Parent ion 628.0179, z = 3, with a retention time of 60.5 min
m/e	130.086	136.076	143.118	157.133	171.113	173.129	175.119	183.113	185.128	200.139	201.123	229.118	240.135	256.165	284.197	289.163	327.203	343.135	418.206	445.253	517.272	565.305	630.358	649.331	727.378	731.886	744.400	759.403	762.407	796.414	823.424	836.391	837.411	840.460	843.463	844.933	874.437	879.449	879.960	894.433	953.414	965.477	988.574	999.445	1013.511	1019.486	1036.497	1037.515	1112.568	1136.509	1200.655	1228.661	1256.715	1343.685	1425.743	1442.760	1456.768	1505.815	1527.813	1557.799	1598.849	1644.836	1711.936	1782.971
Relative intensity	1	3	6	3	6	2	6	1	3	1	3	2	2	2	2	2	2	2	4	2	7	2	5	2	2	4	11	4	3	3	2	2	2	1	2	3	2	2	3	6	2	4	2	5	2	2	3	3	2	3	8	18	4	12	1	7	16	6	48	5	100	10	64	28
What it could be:
* VAIAALDVVRDENLVER: 98%
Modified residues: none
Formula: C81H140N24O27
Calculated mass: 1881.0320 Da
Protein: Ornithine aminotransferase (CAR2, A0A1D8PL14)
Position in protein: 316-332
Organism: Candida albicans
Observed mass: 1881.032 Da
Order taken from the database: V9-D11, N13-E16
Fragment matches: y14 = 1598.85; y15 = 1711.94; y13 = 1527.81; y16 = 1782.97; y10 = 1228.66; y12 = 1456.77; y11 = 1343.69; y1 = 175.12; a2 = 143.12; b2 = 171.11; y5 = 630.36; y6 = 759.40; internal AI-CO = 157.13; internal AI = 185.13; internal LD-CO = 201.12; b3 = 284.20; internal AIA = 256.17; y9-NH3 = 1112.57; internal NLV = 327.20; y9(2+) = 565.31; internal LD = 229.12

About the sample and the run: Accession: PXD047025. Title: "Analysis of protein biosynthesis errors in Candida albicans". Material from Candida albicans was analysed. Recorded for this sample: strain: T0; genotype: wild type; material: cells; medium: YPD; time: exponential phase (OD 1.0-1.5). Peptides were generated by digestion with trypsin. Data acquired on Q Exactive.